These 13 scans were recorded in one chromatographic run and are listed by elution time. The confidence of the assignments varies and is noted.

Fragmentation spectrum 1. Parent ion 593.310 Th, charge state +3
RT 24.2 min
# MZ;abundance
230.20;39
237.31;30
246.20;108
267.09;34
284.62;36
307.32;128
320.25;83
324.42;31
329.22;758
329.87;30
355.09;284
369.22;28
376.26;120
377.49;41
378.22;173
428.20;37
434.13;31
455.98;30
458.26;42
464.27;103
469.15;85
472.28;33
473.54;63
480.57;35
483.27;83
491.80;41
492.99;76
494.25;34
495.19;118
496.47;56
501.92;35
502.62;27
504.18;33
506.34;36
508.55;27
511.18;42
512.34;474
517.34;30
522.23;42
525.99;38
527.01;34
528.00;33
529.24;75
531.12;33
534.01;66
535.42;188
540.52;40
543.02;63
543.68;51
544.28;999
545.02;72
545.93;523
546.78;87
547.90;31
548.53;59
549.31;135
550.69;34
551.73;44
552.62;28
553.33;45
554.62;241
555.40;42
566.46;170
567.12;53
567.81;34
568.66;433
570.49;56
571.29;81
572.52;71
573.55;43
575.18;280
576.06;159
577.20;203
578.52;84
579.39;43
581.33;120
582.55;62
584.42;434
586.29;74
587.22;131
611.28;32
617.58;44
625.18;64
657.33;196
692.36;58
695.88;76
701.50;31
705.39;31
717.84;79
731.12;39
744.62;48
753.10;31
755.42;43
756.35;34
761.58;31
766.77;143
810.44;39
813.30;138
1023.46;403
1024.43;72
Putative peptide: (tmt)-SRTT(ph)PLGGLGPGEAR
Certainty: highly likely, 85%
Competing matches: (tmt)-SRT(ph)TPLGGLGPGEAR [less likely, 10%]
The fragments leave the site open.
Modified residues: a TMT 6/10/11-plex tag on the N-terminus and phosphorylation on T4
Assignments, taking the likeliest candidate: 246.20 y2 | 329.22 b4-H3PO4^2 | 378.22 b4^2 or b5-H3PO4^2 | 483.27 b6^2 | 512.34 y11^2 | 529.24 y5 | 586.29 y6 | 657.33 b4-H3PO4 | 717.84 b13-H3PO4^2 | 755.42 b4 | 766.77 b13^2 | 813.30 y9 | 1023.46 y11 | 1024.43 y11+i

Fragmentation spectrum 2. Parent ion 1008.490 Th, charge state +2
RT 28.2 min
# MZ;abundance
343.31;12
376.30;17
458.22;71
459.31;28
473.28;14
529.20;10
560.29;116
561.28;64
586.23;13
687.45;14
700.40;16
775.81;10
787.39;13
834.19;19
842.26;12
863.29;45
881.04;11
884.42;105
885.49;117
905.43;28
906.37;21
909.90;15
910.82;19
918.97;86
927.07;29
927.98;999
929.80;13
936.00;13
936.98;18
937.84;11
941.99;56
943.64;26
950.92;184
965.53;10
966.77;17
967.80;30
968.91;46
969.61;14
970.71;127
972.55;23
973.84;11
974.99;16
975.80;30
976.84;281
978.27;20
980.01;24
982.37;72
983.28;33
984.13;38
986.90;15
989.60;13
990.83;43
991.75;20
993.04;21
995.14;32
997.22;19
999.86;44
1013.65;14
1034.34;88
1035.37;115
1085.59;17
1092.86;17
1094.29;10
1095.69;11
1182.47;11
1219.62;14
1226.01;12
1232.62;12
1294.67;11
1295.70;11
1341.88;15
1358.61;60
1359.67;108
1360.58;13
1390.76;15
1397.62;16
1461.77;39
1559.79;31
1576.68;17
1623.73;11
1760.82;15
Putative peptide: (tmt)-IDAGTM(ox)AEPSAS(ph)PSK(tmt)
Certainty: highly likely, 90%
Competing matches: (tmt)-IDAGTM(ox)AEPS(ph)ASPSK(tmt) [less likely, 5%]
The fragments leave the site open.
Modified residues: a TMT 6/10/11-plex tag on the N-terminus, oxidation on M6, phosphorylation on S12 and a TMT 6/10/11-plex tag on K15
Assignments, taking the likeliest candidate: 458.22 b2 | 459.31 b2+i | 560.29 y3 | 700.40 y5-H3PO4 | 787.39 y6-H3PO4 | 884.42 y7-H3PO4 | 885.49 y6 | 905.43 b7 | 982.37 y7 | 983.28 y7+i | 1034.34 b8 | 1358.61 b12-H3PO4

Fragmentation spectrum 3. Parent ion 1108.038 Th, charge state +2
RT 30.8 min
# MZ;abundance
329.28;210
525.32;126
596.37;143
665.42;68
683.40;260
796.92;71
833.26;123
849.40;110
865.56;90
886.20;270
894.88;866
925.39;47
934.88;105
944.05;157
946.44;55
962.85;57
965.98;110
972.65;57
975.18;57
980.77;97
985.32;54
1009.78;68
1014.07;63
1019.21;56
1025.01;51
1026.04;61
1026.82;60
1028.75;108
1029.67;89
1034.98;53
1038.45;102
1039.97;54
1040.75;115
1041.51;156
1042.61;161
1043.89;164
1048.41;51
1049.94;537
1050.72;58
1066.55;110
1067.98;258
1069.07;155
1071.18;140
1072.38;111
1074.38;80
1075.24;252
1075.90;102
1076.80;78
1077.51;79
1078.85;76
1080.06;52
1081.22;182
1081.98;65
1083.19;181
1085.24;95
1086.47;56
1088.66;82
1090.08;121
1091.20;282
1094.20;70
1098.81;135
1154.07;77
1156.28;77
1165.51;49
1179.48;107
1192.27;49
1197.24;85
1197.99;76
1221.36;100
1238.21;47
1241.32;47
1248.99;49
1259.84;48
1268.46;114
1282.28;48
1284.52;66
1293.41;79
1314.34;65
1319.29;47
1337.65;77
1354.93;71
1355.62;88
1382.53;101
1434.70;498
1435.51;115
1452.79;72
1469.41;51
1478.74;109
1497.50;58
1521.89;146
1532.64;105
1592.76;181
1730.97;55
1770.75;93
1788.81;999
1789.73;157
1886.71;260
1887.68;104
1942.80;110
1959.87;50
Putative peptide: (tmt)-VPVASPS(ph)AHNISSSGGAPDR
Certainty: more likely than not, 80%
Competing matches: (tmt)-VPVAS(ph)PSAHNISSSGGAPDR [less likely, 15%]
The fragments leave the site open.
Assignments, taking the likeliest candidate: 329.28 b1 | 525.32 b3 | 596.37 b4 | 665.42 b5-H2O | 683.40 b5 | 796.92 y17-H3PO4^2 | 833.26 y9 | 849.40 b7-H3PO4 | 894.88 y19-H3PO4^2 | 934.88 y19-H2O^2 | 944.05 y19^2 | 946.44 y10 | 1179.48 y12-H2O | 1268.46 y13 | 1337.65 y14-H3PO4 | 1382.53 b11 | 1434.70 y15-H3PO4 | 1452.79 b12-NH3 | 1532.64 y15 | 1592.76 y17-H3PO4 | 1730.97 b17-H3PO4 | 1788.81 y19-H3PO4 | 1789.73 y18 | 1886.71 y19 | 1887.68 y19+i

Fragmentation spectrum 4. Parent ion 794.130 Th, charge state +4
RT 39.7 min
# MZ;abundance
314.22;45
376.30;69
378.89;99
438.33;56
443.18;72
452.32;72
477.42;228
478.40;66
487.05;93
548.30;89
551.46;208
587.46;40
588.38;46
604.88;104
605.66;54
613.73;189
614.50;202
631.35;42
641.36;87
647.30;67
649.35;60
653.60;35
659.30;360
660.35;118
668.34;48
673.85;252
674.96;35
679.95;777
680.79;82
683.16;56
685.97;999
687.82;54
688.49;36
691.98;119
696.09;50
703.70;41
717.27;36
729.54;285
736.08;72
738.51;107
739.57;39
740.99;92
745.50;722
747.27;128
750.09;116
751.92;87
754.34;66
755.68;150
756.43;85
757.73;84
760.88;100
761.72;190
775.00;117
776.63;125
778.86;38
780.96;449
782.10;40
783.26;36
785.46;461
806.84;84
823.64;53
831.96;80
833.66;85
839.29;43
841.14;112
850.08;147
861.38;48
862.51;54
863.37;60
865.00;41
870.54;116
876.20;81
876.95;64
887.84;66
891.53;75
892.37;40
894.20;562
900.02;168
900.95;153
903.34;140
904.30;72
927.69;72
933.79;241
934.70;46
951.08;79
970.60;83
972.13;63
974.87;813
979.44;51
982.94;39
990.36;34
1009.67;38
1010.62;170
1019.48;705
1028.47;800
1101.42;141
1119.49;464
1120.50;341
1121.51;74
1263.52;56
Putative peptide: (tmt)-GEGDAPFSEPGTTSTQRPSS(ph)PETATK(tmt)
Certainty: more likely than not, 65%
Competing matches: (tmt)-GEGDAPFSEPGTTSTQRPSSPET(ph)ATK(tmt) [less likely, 20%]; (tmt)-GEGDAPFSEPGTTSTQRPS(ph)SPETATK(tmt) [less likely, 15%]
The fragments leave the site open.
Assignments, taking the likeliest candidate: 376.30 y1 | 477.42 y2 | 478.40 y2+i | 548.30 y3 | 588.38 b4 | 641.36 b5-H2O | 649.35 y4 | 659.30 b5 | 660.35 b5+i | 685.97 y17^3 | 691.98 y10^2 | 729.54 b13-H2O^2 | 738.51 b13^2 | 756.43 b6 | 757.73 y19^3 or y12-H3PO4^2 | 850.08 y13^2 | 903.34 b7 | 904.30 b7+i | 951.08 y15^2 | 974.87 b17^2 | 990.36 b8 | 1028.47 y17^2 | 1101.42 b9-H2O or b20-H3PO4^2 | 1119.49 b9 | 1120.50 b9+i

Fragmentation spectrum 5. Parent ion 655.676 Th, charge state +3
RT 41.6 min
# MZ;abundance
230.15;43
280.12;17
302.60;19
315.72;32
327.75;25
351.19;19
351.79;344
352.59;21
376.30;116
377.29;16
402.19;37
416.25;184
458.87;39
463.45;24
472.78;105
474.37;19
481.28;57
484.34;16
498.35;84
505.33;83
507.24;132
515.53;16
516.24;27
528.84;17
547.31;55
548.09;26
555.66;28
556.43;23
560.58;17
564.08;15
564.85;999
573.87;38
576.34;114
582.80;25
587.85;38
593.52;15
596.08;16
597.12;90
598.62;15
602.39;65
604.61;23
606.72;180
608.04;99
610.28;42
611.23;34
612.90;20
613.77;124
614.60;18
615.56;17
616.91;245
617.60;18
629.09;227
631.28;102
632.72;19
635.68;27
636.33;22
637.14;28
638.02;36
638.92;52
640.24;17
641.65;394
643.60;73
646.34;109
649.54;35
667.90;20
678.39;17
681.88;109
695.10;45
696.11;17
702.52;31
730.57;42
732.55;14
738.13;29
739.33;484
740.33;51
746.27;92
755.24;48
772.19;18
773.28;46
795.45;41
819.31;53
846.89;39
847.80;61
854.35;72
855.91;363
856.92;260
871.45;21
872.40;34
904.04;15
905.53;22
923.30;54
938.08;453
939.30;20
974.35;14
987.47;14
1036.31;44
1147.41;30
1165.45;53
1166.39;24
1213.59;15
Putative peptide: (tmt)-K(tmt)DELS(ph)DYAEK(tmt)
Certainty: almost certain, 99%
Competing matches: none
Modified residues: a TMT 6/10/11-plex tag on the N-terminus, a TMT 6/10/11-plex tag on K1, phosphorylation on S5 and a TMT 6/10/11-plex tag on K10
Assignments: 351.79 b2^2 | 376.30 y1 | 377.29 y1+i | 416.25 b3^2 | 472.78 b4^2 | 505.33 y2 | 507.24 b5-H3PO4^2 | 564.85 b6-H3PO4^2 | 576.34 y3 | 613.77 b6^2 | 646.34 b7-H3PO4^2 | 681.88 b8-H3PO4^2 | 702.52 b2 | 739.33 y4 | 740.33 y4+i | 746.27 b9-H3PO4^2 | 795.45 b9^2 | 854.35 y5

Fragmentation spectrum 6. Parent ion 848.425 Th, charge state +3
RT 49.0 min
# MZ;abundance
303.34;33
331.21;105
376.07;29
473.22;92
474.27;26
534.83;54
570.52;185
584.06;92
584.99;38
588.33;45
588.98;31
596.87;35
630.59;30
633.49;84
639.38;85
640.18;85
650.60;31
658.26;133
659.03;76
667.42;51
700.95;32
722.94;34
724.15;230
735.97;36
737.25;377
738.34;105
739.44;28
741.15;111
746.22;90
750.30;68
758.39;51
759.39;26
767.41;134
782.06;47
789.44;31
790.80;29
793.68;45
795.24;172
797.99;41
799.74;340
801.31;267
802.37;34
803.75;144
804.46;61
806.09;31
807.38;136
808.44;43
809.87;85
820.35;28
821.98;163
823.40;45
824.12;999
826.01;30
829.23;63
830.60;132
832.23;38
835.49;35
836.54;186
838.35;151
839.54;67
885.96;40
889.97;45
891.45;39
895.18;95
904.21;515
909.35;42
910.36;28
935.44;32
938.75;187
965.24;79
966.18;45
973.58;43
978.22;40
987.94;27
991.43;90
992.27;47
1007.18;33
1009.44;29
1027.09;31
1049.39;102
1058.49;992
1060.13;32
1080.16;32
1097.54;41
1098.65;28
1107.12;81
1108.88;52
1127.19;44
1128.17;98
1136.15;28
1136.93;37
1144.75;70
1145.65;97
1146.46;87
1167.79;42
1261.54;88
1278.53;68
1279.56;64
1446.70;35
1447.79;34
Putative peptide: (tmt)-TDNSVASSPSSAISTATPS(ph)PK(tmt)
Certainty: highly likely, 95%
Competing matches: none
Modified residues: a TMT 6/10/11-plex tag on the N-terminus, phosphorylation on S19 and a TMT 6/10/11-plex tag on K21
Assignments: 331.21 b1 | 376.07 y1 | 473.22 y2 | 474.27 y2+i | 639.38 y4-H3PO4 | 640.18 y3 | 658.26 b12-H2O^2 | 724.15 b13^2 | 737.25 y4 | 738.34 y4+i | 746.22 b5 | 767.41 b14^2 | 838.35 y5 | 839.54 y5+i | 904.21 b17^2 or b7 | 909.35 y6 | 910.36 y6+i | 991.43 b8 | 992.27 b8+i | 1049.39 y19^2 | 1058.49 y20-H3PO4^2 | 1097.54 y8 | 1098.65 y8+i | 1107.12 y20^2 | 1446.70 b13 | 1447.79 b13+i

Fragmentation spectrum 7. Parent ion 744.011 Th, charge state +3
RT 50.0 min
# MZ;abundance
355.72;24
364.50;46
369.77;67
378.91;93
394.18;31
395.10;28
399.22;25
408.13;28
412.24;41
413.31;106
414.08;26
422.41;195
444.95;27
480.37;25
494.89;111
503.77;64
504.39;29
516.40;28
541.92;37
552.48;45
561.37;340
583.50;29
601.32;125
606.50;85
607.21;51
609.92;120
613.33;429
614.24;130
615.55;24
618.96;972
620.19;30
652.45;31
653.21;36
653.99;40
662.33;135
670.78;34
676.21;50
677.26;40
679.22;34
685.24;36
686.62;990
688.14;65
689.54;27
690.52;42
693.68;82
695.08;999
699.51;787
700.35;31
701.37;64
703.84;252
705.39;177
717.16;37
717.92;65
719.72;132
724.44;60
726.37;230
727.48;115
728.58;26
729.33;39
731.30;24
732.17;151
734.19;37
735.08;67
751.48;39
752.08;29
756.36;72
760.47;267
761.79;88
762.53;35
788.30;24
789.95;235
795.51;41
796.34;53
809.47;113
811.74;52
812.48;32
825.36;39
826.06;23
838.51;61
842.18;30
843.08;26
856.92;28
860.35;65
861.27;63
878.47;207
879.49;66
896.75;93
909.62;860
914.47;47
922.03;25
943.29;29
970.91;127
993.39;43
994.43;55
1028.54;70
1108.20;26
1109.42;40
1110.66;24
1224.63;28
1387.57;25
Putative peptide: (tmt)-SQSSHSYDDST(ph)LPLIDR
Certainty: about even, 55%
Competing matches: (tmt)-SQSSHSYDDS(ph)TLPLIDR [about even, 45%]
The fragments leave the site open.
Assignments, taking the likeliest candidate: 378.91 b5^2 | 422.41 b6^2 | 516.40 y4 | 561.37 b8^2 | 601.32 b4-H2O | 609.92 b9-H2O^2 | 613.33 y5 | 614.24 y5+i | 618.96 b9^2 | 662.33 b10^2 | 703.84 b11-H3PO4^2 | 726.37 y6 | 727.48 y6+i | 756.36 b5 | 760.47 b12-H3PO4^2 | 809.47 y7-H3PO4 or b12^2 | 825.36 b6-H2O | 922.03 b15-H3PO4^2 | 970.91 b15^2 | 994.43 y8 | 1109.42 y9 | 1224.63 y10 | 1387.57 y11

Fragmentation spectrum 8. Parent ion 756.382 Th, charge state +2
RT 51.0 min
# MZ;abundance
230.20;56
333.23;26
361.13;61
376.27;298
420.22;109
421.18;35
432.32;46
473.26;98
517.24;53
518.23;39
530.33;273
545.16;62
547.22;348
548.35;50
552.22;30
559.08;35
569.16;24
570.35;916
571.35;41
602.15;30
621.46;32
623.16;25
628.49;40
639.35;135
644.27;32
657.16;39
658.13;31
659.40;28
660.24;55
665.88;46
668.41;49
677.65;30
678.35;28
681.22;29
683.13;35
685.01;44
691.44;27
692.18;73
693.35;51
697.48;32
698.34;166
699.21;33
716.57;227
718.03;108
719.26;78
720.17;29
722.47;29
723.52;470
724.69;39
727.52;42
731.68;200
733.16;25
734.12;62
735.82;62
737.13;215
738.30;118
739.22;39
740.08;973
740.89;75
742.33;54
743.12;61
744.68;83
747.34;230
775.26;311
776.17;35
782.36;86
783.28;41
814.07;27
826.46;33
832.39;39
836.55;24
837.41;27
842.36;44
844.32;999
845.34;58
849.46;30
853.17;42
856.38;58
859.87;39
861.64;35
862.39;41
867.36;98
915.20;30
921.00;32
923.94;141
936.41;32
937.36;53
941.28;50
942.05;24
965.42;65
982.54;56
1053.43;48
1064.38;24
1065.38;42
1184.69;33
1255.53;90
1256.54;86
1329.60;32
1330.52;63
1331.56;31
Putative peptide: (tmt)-MADLDS(ph)PPK(tmt)
Certainty: almost certain, 99%
Competing matches: none
Modified residues: a TMT 6/10/11-plex tag on the N-terminus, phosphorylation on S6 and a TMT 6/10/11-plex tag on K9
Assignments: 333.23 a1 | 361.13 b1 | 376.27 y1 | 432.32 b2 | 473.26 y2 | 547.22 b3 | 548.35 b3+i | 570.35 y3 | 571.35 y3+i | 639.35 y4-H3PO4 | 660.24 b4 | 737.13 y4 | 738.30 y4+i | 775.26 b5 | 776.17 b5+i | 844.32 b6-H3PO4 | 845.34 b6-H3PO4+i | 867.36 y6-H3PO4 | 965.42 y6 | 982.54 y7-H3PO4 | 1053.43 y8-H3PO4

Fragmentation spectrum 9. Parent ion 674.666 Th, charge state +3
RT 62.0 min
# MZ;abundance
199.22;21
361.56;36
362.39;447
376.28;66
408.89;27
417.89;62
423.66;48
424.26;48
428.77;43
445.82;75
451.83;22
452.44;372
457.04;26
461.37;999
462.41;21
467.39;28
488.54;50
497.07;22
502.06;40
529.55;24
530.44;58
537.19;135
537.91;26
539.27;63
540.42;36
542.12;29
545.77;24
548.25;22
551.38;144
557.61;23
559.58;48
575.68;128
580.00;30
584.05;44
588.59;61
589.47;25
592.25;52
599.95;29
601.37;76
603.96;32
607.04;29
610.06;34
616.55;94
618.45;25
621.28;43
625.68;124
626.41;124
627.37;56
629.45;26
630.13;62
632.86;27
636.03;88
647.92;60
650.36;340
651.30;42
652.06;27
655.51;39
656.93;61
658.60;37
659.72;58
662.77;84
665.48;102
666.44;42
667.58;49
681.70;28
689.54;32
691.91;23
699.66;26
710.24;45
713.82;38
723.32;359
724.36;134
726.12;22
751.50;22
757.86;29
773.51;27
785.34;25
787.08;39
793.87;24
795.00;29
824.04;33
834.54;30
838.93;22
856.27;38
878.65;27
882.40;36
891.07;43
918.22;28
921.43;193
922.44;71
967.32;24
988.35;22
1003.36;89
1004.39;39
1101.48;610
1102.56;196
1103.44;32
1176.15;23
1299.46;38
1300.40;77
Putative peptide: (tmt)-YSDDT(ph)PLPTPSYK(tmt)
Certainty: highly likely, 95%
Competing matches: none
Modified residues: a TMT 6/10/11-plex tag on the N-terminus, phosphorylation on T5 and a TMT 6/10/11-plex tag on K13
Assignments: 362.39 y4^2 | 376.28 y1 | 452.44 a2 or y6-H2O^2 | 461.37 y6^2 | 539.27 y2 | 551.38 b7^2 | 626.41 y3 | 627.37 y3+i | 650.36 b9^2 | 665.48 y10-H3PO4^2 | 710.24 b4 | 723.32 y4 | 724.36 y4+i | 921.43 y6 | 922.44 y6+i | 988.35 b6 | 1003.36 b7-H3PO4 | 1004.39 b7-H3PO4+i | 1101.48 b7 | 1102.56 b7+i | 1299.46 b9

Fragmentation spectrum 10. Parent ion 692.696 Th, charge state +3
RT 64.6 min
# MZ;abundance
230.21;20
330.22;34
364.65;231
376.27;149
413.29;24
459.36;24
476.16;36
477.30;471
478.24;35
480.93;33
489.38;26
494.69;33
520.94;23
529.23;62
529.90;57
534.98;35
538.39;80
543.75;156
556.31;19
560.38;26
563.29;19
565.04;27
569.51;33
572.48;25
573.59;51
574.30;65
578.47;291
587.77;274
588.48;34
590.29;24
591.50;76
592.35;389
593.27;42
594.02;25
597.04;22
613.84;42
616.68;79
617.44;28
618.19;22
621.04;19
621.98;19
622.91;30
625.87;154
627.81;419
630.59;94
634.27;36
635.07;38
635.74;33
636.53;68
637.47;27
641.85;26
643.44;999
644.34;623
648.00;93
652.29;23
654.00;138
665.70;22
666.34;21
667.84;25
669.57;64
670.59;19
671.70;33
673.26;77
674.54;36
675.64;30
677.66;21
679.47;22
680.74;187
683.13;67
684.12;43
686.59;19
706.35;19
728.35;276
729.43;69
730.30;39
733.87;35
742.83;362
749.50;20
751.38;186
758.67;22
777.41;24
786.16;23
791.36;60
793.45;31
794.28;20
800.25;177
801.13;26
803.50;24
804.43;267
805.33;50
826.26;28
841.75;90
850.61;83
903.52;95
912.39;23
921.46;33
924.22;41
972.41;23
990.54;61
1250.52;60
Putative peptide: (tmt)-RESGS(ph)PYSVLVDTK(tmt)
Certainty: highly likely, 85%
Competing matches: (tmt)-RES(ph)GSPYSVLVDTK(tmt) [less likely, 15%]
The fragments leave the site open.
Modified residues: a TMT 6/10/11-plex tag on the N-terminus, phosphorylation on S5 and a TMT 6/10/11-plex tag on K14
Assignments, taking the likeliest candidate: 364.65 b5-H3PO4^2 | 376.27 y1 | 413.29 b6-H3PO4^2 | 477.30 y2 | 478.24 y2+i | 494.69 b7-H3PO4^2 | 538.39 b8-H3PO4^2 | 543.75 b7^2 | 578.47 b8-H2O^2 | 592.35 y3 | 593.27 y3+i | 625.87 y9^2 | 627.81 b9-H2O^2 | 728.35 b5-H3PO4 | 729.43 b5-H3PO4+i | 742.83 b11^2 | 751.38 b12-H3PO4^2 | 800.25 b12^2 | 804.43 y5 | 805.33 y5+i | 826.26 b5 | 903.52 y6 | 990.54 y7

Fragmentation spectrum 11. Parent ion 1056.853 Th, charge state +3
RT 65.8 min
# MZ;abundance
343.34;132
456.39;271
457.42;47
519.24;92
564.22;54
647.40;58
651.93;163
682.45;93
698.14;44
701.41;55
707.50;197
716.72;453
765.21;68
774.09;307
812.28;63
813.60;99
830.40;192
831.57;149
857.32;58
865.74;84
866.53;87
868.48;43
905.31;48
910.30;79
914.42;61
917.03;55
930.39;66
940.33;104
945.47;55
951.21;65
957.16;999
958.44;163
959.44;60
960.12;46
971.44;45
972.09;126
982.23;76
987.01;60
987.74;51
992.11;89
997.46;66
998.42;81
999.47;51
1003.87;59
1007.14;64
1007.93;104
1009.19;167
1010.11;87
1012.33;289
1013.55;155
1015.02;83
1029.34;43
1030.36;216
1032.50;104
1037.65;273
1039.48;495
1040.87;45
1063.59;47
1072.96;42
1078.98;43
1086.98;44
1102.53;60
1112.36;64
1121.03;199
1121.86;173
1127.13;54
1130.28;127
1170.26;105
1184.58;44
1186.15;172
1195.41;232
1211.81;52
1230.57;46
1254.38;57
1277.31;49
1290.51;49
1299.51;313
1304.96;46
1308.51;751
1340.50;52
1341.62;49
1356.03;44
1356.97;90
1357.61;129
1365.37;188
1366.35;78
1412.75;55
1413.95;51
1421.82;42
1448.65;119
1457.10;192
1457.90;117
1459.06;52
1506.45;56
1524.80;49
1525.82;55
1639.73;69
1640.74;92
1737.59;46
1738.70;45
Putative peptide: (tmt)-LLPEGEETLES(ph)DDEK(tmt)DEHTSK(tmt)
Certainty: almost certain, 98%
Competing matches: none
Modified residues: a TMT 6/10/11-plex tag on the N-terminus, phosphorylation on S11, a TMT 6/10/11-plex tag on K15 and a TMT 6/10/11-plex tag on K21
Assignments: 343.34 b1 | 456.39 b2 | 457.42 b2+i | 651.93 y7^2 | 682.45 b4 | 701.41 y4 | 716.72 y8^2 | 774.09 y9^2 | 813.60 y5-NH3 | 830.40 y5 | 868.48 b6 | 945.47 y6 | 987.01 y13-H3PO4^2 | 997.46 b7 | 1037.65 y14-H3PO4^2 | 1063.59 b15-H3PO4^2 | 1121.03 b16-H3PO4^2 | 1170.26 b16^2 | 1195.41 y17-H3PO4^2 | 1211.81 b9 | 1254.38 b18-H3PO4^2 | 1304.96 b19-H3PO4^2 | 1308.51 y18^2 | 1356.97 y19^2 | 1524.80 b12-H3PO4 | 1525.82 b12-H3PO4+i | 1639.73 b13-H3PO4

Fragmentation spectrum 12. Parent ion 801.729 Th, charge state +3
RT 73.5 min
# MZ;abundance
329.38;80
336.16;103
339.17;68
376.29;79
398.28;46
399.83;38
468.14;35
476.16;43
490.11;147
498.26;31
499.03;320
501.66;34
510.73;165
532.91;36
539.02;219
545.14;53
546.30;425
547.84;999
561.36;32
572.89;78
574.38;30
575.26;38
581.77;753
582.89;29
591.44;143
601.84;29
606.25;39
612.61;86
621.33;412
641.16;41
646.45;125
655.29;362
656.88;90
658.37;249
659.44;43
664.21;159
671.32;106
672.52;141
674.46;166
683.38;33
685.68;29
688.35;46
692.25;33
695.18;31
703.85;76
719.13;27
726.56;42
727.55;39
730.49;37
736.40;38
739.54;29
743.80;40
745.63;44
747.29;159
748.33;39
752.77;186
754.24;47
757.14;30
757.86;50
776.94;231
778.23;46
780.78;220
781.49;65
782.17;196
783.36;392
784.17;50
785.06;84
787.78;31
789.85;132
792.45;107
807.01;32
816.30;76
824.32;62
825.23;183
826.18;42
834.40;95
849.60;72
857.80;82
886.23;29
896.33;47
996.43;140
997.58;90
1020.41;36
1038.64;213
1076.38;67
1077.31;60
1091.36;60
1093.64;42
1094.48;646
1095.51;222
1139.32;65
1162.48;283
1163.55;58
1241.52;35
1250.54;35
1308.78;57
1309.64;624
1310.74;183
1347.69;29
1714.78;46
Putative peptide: (tmt)-AS(ph)PVTSPAAAFPTAS(ph)PANK(tmt)
Certainty: highly likely, 85%
Competing matches: (tmt)-ASPVTS(ph)PAAAFPTAS(ph)PANK(tmt) [less likely, 10%]
The fragments leave the site open.
Modified residues: a TMT 6/10/11-plex tag on the N-terminus, phosphorylation on S2, phosphorylation on S15 and a TMT 6/10/11-plex tag on K19
Assignments, taking the likeliest candidate: 376.29 y1 | 399.83 y6-H3PO4^2 | 468.14 b2 | 490.11 y2 | 499.03 y7^2 or y8-H3PO4^2 | 510.73 b8^2 | 532.91 b10-H3PO4^2 | 546.30 b9^2 | 547.84 y8^2 | 561.36 y3 | 581.77 b10^2 | 606.25 b11-H3PO4^2 | 621.33 y9^2 | 646.45 b11-H2O^2 | 655.29 b11^2 | 656.88 y10^2 | 658.37 y4 | 659.44 y4+i | 664.21 b4 | 692.25 y11^2 | 703.85 b12^2 | 747.29 b5-H2O | 748.33 b5-H2O+i | 780.78 b14-H2O^2 | 789.85 b14^2 | 825.23 y5 | 826.18 y5+i | 834.40 b6-H2O | 896.33 y6 | 996.43 y8-H3PO4 | 997.58 y8-H3PO4+i | 1020.41 b8 | 1091.36 b9 | 1094.48 y8 | 1095.51 y8+i | 1162.48 b10 | 1163.55 b10+i | 1241.52 y9 | 1309.64 b11 | 1310.74 b11+i

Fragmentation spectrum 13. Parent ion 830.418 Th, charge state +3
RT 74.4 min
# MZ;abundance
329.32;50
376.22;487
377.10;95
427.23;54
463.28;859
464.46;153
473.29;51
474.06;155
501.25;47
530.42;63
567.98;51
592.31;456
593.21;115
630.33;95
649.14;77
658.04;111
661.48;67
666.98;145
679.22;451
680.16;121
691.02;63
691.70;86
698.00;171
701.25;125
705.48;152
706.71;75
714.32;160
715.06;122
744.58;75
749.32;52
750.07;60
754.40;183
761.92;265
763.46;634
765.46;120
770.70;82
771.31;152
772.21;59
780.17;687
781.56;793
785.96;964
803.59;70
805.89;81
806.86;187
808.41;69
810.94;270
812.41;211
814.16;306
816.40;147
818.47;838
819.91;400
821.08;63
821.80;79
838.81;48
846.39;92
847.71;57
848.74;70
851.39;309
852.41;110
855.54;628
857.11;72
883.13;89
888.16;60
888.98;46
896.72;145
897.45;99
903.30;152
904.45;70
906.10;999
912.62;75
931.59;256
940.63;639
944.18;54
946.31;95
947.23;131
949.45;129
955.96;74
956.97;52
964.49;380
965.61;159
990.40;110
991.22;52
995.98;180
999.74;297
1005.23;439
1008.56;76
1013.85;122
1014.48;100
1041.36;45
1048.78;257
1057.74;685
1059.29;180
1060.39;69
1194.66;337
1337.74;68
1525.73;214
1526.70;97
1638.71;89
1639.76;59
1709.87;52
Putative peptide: (tmt)-VTAEADSSS(ph)PTGILATSESK(tmt)
Certainty: highly likely, 85%
Competing matches: (tmt)-VTAEADSS(ph)SPTGILATSESK(tmt) [less likely, 10%]
The fragments leave the site open.
Modified residues: a TMT 6/10/11-plex tag on the N-terminus, phosphorylation on S9 and a TMT 6/10/11-plex tag on K20
Assignments, taking the likeliest candidate: 329.32 b1 | 376.22 y1 | 377.10 y1+i | 463.28 y2 | 464.46 y2+i | 473.29 a3 | 501.25 b3 | 567.98 y9^2 | 592.31 y3 | 593.21 y3+i | 630.33 b4 | 658.04 b12-H3PO4^2 or y11-H2O^2 | 666.98 y11^2 | 679.22 y4 | 680.16 y4+i | 698.00 b12-H2O^2 | 701.25 b5 or y12-H3PO4^2 | 714.32 b13-H3PO4^2 | 754.40 b13-H2O^2 | 763.46 b13^2 | 771.31 b14-H3PO4^2 | 806.86 b15-H3PO4^2 | 810.94 b14-H2O^2 | 816.40 b6 | 819.91 b14^2 | 846.39 b15-H2O^2 or y15-H3PO4^2 | 851.39 y6 | 852.41 y6+i | 855.54 b15^2 | 857.11 b16-H3PO4^2 | 903.30 b7 | 904.45 b7+i | 906.10 b16^2 | 940.63 b17-H2O^2 | 949.45 b17^2 | 964.49 y7 | 965.61 y7+i | 990.40 b8 | 991.22 b8+i | 1008.56 b19-H3PO4^2 | 1013.85 b18^2 | 1057.74 b19^2 | 1525.73 b13 | 1526.70 b13+i | 1638.71 b14 | 1639.76 b14+i | 1709.87 b15

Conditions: Sample: Homo sapiens. Protease used: trypsin. Spectra from Orbitrap Fusion Lumos, fragmentation method CID. Fragments were measured at unit resolution, so match them within 0.5 m/z.